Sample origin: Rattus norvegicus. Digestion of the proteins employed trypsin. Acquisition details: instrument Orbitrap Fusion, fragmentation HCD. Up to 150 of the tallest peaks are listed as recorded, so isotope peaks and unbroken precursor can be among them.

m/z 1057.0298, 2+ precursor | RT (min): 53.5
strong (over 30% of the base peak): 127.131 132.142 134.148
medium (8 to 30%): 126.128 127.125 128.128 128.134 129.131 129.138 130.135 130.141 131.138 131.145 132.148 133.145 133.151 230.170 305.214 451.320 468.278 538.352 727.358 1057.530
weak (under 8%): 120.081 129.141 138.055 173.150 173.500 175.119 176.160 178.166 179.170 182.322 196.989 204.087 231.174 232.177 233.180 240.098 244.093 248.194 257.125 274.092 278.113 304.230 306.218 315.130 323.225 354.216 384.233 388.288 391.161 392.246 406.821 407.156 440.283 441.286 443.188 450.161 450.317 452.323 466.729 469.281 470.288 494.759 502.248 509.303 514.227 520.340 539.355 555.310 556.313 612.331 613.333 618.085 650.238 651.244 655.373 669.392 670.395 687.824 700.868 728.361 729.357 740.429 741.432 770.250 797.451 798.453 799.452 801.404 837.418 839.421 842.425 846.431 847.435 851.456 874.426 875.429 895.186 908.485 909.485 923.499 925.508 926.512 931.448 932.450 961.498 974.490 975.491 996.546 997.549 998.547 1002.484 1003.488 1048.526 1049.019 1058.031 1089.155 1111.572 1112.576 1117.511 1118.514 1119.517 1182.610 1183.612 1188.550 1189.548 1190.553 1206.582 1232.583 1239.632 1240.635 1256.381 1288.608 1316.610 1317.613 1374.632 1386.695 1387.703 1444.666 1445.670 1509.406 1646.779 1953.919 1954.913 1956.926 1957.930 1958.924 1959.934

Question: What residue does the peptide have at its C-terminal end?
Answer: K = lysine.

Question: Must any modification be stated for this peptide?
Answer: Yes. Modification entry: a TMTpro tag on the N-terminus and a TMTpro tag on K15.

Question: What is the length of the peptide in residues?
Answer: A total of 15 residues.

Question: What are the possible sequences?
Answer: [TMTpro]-YSGDFGADAQGAMSK[TMTpro] - very high

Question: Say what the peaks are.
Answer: 120.081 is F immonium, 126.128 is reporter, 127.125 is reporter, 127.131 is reporter, 128.128 is reporter, 128.134 is reporter, 129.131 is reporter, 129.138 is reporter, 129.141 is reporter, 130.135 is reporter, 130.141 is reporter, 131.138 is reporter, 131.145 is reporter, 132.142 is reporter, 132.148 is reporter, 133.145 is reporter, 133.151 is reporter, 134.148 is reporter, 244.093 is internal GAD, 257.125 is internal AQG, 305.214 is tag ion, 306.218 is tag ion M+1, 315.130 is internal DAQ, 391.161 is internal DFGA, 407.156 is internal SGDF, 440.283 is a1, 441.286 is a1 M+1, 451.320 is y1, 452.323 is y1 M+1, 468.278 is b1, 469.281 is b1 M+1, 470.288 is b1 M+2, 520.340 is y2-H2O, 538.352 is y2, 539.355 is y2 M+1, 555.310 is b2, 556.313 is b2 M+1, 612.331 is b3, 613.333 is b3 M+1, 669.392 is y3, 670.395 is y3 M+1, 727.358 is b4, 728.361 is b4 M+1, 740.429 is y4, 741.432 is y4 M+1, 797.451 is y5, 798.453 is y5 M+1, 799.452 is y5 M+2, 846.431 is a5, 847.435 is a5 M+1, 874.426 is b5, 875.429 is b5 M+1, 908.485 is y6-NH3, 925.508 is y6, 926.512 is y6 M+1, 931.448 is b6, 932.450 is b6 M+1, 974.490 is a7, 975.491 is a7 M+1, 996.546 is y7, 997.549 is y7 M+1, 998.547 is y7 M+2, 1002.484 is b7, 1003.488 is b7 M+1, 1111.572 is y8, 1117.511 is b8, 1118.514 is b8 M+1, 1119.517 is b8 M+2, 1182.610 is y9, 1188.550 is b9, 1239.632 is y10, 1288.608 is a10, 1316.610 is b10, 1317.613 is b10 M+1, 1386.695 is y11, 1444.666 is b12

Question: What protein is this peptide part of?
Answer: Myoglobin (Mb, Q9QZ76), residues 120 to 134.

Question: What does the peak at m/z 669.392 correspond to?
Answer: The peak at m/z 669.392 is the ion y3, which here means the last 3 residues (MSK), charge 1+.